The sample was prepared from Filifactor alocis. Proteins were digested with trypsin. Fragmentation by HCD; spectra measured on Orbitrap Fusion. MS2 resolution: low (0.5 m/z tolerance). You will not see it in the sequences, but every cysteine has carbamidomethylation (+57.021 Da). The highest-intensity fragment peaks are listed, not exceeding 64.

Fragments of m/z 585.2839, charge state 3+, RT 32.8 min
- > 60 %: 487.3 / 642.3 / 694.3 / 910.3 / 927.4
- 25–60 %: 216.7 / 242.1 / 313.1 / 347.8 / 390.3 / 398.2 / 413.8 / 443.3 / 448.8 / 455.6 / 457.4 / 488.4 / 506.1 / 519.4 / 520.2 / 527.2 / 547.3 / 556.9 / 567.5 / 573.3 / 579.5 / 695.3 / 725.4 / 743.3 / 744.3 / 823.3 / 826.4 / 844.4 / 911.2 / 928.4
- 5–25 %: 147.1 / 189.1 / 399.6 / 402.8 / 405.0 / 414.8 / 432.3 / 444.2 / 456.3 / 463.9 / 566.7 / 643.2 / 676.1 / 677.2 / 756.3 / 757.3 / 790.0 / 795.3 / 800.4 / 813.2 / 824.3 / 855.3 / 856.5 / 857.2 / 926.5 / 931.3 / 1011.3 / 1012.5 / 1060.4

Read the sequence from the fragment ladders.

A neutral mass of 1752.830 Da follows from the precursor at m/z 585.2839 with charge 3+.

y series, read from the C-terminus, beginning at water plus a proton (19.018):
y1 147.1: +128.1 = K/Q
y3 432.3: +285.2 = a gap that fits E + R, or V + W (order open)
y4 547.3: +115.0 = D
y5 694.3: +147.0 = F
y6 823.3: +129.0 = E
y7 910.3: +87.0 = S
y8 1011.3: +101.0 = T
Step from the final y ion to the whole peptide (MH+): 742.5 = an unread stretch

b series | from N-terminus | start H+ (1.007):
b? 398.2: +397.2 = an unread stretch
b? 527.2: +129.0 = E
b? 642.3: +115.1 = D
b? 743.3: +101.0 = T
b? 844.4: +101.1 = T
b? 931.3: +86.9 = S
b? 1060.4: +129.1 = E

From these steps alone: <397.2>EDTTSEFD<285.2>(K/Q).

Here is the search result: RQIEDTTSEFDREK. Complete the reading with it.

Gap 397.2 -> RQI (397.244)
Gap 285.2 -> RE (285.144)
Peptide mass: 1752.828 Da (calculated).

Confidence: 99%
Peak labels: {"y1": 147.1, "y3^2": 216.7, "y5^2": 347.8, "b3": 398.2, "b7-H2O^2": 413.8, "y3": 432.3, "y7^2": 455.6, "b8-H2O^2": 457.4, "y8^2": 506.1, "b4": 527.2, "y4": 547.3, "y9^2": 556.9, "parent-H2O^3": 579.5, "b5": 642.3, "b5 iso1": 643.2, "y5": 694.3, "y5 iso1": 695.3, "b6-H2O": 725.4, "b6": 743.3, "b6 iso1": 744.3, "b13-H2O^2": 795.3, "y6": 823.3, "y6 iso1": 824.3, "b7-H2O": 826.4, "b7": 844.4, "y7": 910.3, "y7 iso1": 911.2, "b8": 931.3, "y8": 1011.3, "b9": 1060.4}